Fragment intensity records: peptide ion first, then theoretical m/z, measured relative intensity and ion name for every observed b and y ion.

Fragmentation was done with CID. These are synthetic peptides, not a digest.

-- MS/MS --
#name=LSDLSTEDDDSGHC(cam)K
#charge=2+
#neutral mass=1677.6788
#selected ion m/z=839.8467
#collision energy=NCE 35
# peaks
mz=307.143 i=9 label=y2
mz=316.150 i=28 label=b3
mz=429.234 i=9 label=b4
mz=444.202 i=7 label=y3
mz=467.172 i=1 label=y8^2+
mz=501.224 i=9 label=y4
mz=516.266 i=6 label=b5
mz=531.693 i=2 label=y9^2+
mz=582.217 i=8 label=y10^2+
mz=588.256 i=52 label=y5
mz=617.314 i=7 label=b6
mz=625.733 i=18 label=y11^2+
mz=682.275 i=58 label=y12^2+
mz=703.283 i=29 label=y6
mz=739.789 i=69 label=y13^2+
mz=746.357 i=8 label=b7
mz=766.794 i=3 label=b14^2+
mz=783.305 i=23 label=y14^2+
mz=818.310 i=58 label=y7
mz=861.384 i=12 label=b8
mz=933.337 i=82 label=y8
mz=976.411 i=12 label=b9
mz=1062.379 i=58 label=y9
mz=1091.438 i=24 label=b10
mz=1163.427 i=67 label=y10
mz=1178.469 i=3 label=b11
mz=1235.491 i=1 label=b12
mz=1250.459 i=100 label=y11
mz=1363.543 i=6 label=y12
mz=1372.550 i=30 label=b13
mz=1532.581 i=11 label=b14
mz=1565.602 i=1 label=y14

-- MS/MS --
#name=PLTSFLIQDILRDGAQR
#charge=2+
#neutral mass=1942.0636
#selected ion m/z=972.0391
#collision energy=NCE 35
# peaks
mz=303.178 i=11 label=y2
mz=312.192 i=5 label=b3
mz=374.215 i=3 label=y3
mz=399.224 i=4 label=b4
mz=431.236 i=61 label=y4
mz=522.283 i=2 label=y9^2+
mz=546.263 i=65 label=y5
mz=546.292 i=65 label=b5
mz=586.313 i=6 label=y10^2+
mz=659.376 i=100 label=b6
mz=699.397 i=10 label=y12^2+
mz=699.411 i=10 label=b12^2+
mz=702.364 i=19 label=y6
mz=772.460 i=62 label=b7
mz=785.435 i=13 label=b14^2+
mz=815.448 i=16 label=y7
mz=816.447 i=11 label=y14^2+
mz=866.971 i=18 label=y15^2+
mz=900.519 i=16 label=b8
mz=923.513 i=11 label=y16^2+
mz=928.532 i=65 label=y8
mz=1015.546 i=29 label=b9
mz=1043.559 i=5 label=y9
mz=1128.630 i=23 label=b10
mz=1171.618 i=9 label=y10
mz=1241.714 i=8 label=b11
mz=1284.702 i=12 label=y11
mz=1397.786 i=22 label=y12
mz=1397.815 i=22 label=b12
mz=1512.842 i=83 label=b13
mz=1544.854 i=1 label=y13
mz=1569.864 i=4 label=b14
mz=1631.886 i=1 label=y14
mz=1640.901 i=6 label=b15
mz=1732.934 i=1 label=y15
mz=1768.959 i=13 label=b16

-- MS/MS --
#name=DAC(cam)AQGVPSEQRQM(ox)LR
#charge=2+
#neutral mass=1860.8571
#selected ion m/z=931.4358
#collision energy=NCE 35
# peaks
mz=288.203 i=1 label=y2
mz=347.102 i=1 label=b3
mz=418.139 i=1 label=b4
mz=435.238 i=1 label=y3
mz=532.269 i=1 label=y8^2+
mz=546.198 i=1 label=b5
mz=563.297 i=2 label=y4
mz=580.796 i=3 label=y9^2+
mz=603.219 i=3 label=b6
mz=630.330 i=1 label=y10^2+
mz=650.291 i=1 label=b12^2+
mz=658.841 i=1 label=y11^2+
mz=702.288 i=7 label=b7
mz=714.320 i=1 label=b13^2+
mz=719.398 i=1 label=y5
mz=722.870 i=1 label=y12^2+
mz=799.340 i=3 label=b8
mz=838.404 i=2 label=y14^2+
mz=844.380 i=7 label=b15^2+
mz=847.457 i=8 label=y6
mz=873.922 i=100 label=y15^2+
mz=886.372 i=6 label=b9
mz=1015.415 i=2 label=b10
mz=1143.474 i=17 label=b11
mz=1160.584 i=2 label=y9
mz=1259.652 i=1 label=y10
mz=1299.575 i=5 label=b12
mz=1316.674 i=1 label=y11
mz=1427.633 i=1 label=b13
mz=1574.669 i=1 label=b14
mz=1687.753 i=2 label=b15

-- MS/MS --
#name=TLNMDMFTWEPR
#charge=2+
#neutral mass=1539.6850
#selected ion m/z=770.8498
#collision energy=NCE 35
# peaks
mz=272.172 i=83 label=y2
mz=329.182 i=13 label=b3
mz=401.214 i=83 label=y3
mz=418.208 i=1 label=y6^2+
mz=460.222 i=7 label=b4
mz=483.729 i=1 label=y7^2+
mz=541.242 i=2 label=y8^2+
mz=575.249 i=18 label=b5
mz=587.294 i=59 label=y4
mz=663.784 i=53 label=y10^2+
mz=688.341 i=100 label=y5
mz=706.290 i=19 label=b6
mz=720.326 i=3 label=y11^2+
mz=835.410 i=83 label=y6
mz=853.358 i=24 label=b7
mz=954.406 i=18 label=b8
mz=966.450 i=39 label=y7
mz=1081.477 i=56 label=y8
mz=1140.485 i=38 label=b9
mz=1212.518 i=20 label=y9
mz=1269.528 i=39 label=b10
mz=1326.561 i=39 label=y10
mz=1366.581 i=2 label=b11

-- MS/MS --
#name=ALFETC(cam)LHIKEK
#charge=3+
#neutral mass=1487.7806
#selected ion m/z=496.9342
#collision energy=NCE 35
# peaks
mz=147.113 i=1 label=y1
mz=185.128 i=5 label=b2
mz=259.171 i=1 label=y4^2+
mz=276.155 i=1 label=y2
mz=327.700 i=1 label=y5^2+
mz=332.197 i=1 label=b3
mz=384.242 i=1 label=y6^2+
mz=404.250 i=1 label=y3
mz=461.239 i=1 label=b4
mz=464.258 i=1 label=y7^2+
mz=486.734 i=1 label=b8^2+
mz=514.781 i=5 label=y8^2+
mz=517.334 i=1 label=y4
mz=543.276 i=1 label=b9^2+
mz=562.287 i=1 label=b5
mz=579.303 i=12 label=y9^2+
mz=607.324 i=1 label=b10^2+
mz=652.837 i=100 label=y10^2+
mz=671.845 i=1 label=b11^2+
mz=709.379 i=1 label=y11^2+
mz=722.318 i=1 label=b6
mz=767.477 i=1 label=y6
mz=835.402 i=1 label=b7
mz=972.461 i=1 label=b8

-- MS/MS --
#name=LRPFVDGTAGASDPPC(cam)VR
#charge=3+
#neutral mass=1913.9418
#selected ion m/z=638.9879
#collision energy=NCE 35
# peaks
mz=184.126 i=1 label=b3^2+
mz=266.139 i=1 label=y4^2+
mz=270.192 i=4 label=b2
mz=274.187 i=2 label=y2
mz=307.195 i=1 label=b5^2+
mz=314.665 i=38 label=y5^2+
mz=367.245 i=1 label=b3
mz=372.179 i=3 label=y6^2+
mz=393.219 i=1 label=b7^2+
mz=415.695 i=2 label=y7^2+
mz=434.218 i=1 label=y3
mz=443.743 i=6 label=b8^2+
mz=451.213 i=3 label=y8^2+
mz=479.261 i=14 label=b9^2+
mz=479.724 i=14 label=y9^2+
mz=507.772 i=7 label=b10^2+
mz=514.314 i=1 label=b4
mz=515.243 i=3 label=y10^2+
mz=531.271 i=10 label=y4
mz=543.291 i=49 label=b11^2+
mz=565.767 i=2 label=y11^2+
mz=586.807 i=32 label=b12^2+
mz=613.382 i=8 label=b5
mz=628.324 i=100 label=y5
mz=644.320 i=1 label=b13^2+
mz=692.846 i=6 label=b14^2+
mz=701.325 i=1 label=y14^2+
mz=728.409 i=5 label=b6
mz=741.373 i=1 label=b15^2+
mz=743.350 i=21 label=y6
mz=785.430 i=3 label=b7
mz=821.388 i=7 label=b16^2+
mz=823.386 i=3 label=y16^2+
mz=830.383 i=21 label=y7
mz=870.922 i=10 label=b17^2+
mz=886.478 i=7 label=b8
mz=901.420 i=3 label=y8
mz=901.436 i=3 label=y17^2+
mz=957.515 i=8 label=b9
mz=958.441 i=14 label=y9
mz=1014.537 i=4 label=b10
mz=1029.478 i=1 label=y10
mz=1085.574 i=2 label=b11
mz=1130.526 i=1 label=y11
mz=1172.606 i=1 label=b12
mz=1187.547 i=1 label=y12
mz=1287.633 i=9 label=b13
mz=1302.574 i=1 label=y13
mz=1645.764 i=1 label=y16

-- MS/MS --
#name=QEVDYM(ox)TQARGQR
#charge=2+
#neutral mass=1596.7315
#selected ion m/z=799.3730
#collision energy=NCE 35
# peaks
mz=258.108 i=1 label=b2
mz=357.177 i=3 label=b3
mz=360.199 i=8 label=y3
mz=408.725 i=3 label=y7^2+
mz=472.204 i=2 label=b4
mz=516.300 i=1 label=y4
mz=563.775 i=100 label=y9^2+
mz=587.337 i=1 label=y5
mz=619.777 i=3 label=b10^2+
mz=621.288 i=2 label=y10^2+
mz=635.267 i=2 label=b5
mz=670.822 i=36 label=y11^2+
mz=712.317 i=2 label=b12^2+
mz=735.344 i=6 label=y12^2+
mz=782.303 i=33 label=b6
mz=883.350 i=3 label=b7
mz=1011.409 i=1 label=b8
mz=1126.542 i=4 label=y9
mz=1238.547 i=1 label=b10
mz=1295.568 i=1 label=b11
mz=1423.627 i=4 label=b12

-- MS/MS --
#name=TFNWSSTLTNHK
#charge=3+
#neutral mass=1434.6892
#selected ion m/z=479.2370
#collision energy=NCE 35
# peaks
mz=147.113 i=1 label=y1
mz=199.611 i=1 label=y3^2+
mz=249.123 i=12 label=b2
mz=250.135 i=1 label=y4^2+
mz=284.172 i=2 label=y2
mz=306.677 i=1 label=y5^2+
mz=357.201 i=1 label=y6^2+
mz=363.166 i=1 label=b3
mz=398.215 i=1 label=y3
mz=400.717 i=2 label=y7^2+
mz=444.233 i=5 label=y8^2+
mz=499.262 i=4 label=y4
mz=537.272 i=16 label=y9^2+
mz=549.246 i=1 label=b4
mz=594.294 i=100 label=y10^2+
mz=612.346 i=2 label=y5
mz=636.278 i=1 label=b5
mz=645.299 i=1 label=b11^2+
mz=667.828 i=9 label=y11^2+
mz=713.394 i=1 label=y6
mz=723.310 i=1 label=b6
mz=800.426 i=1 label=y7
mz=824.357 i=1 label=b7
mz=887.458 i=3 label=y8
mz=937.441 i=1 label=b8
mz=1073.537 i=1 label=y9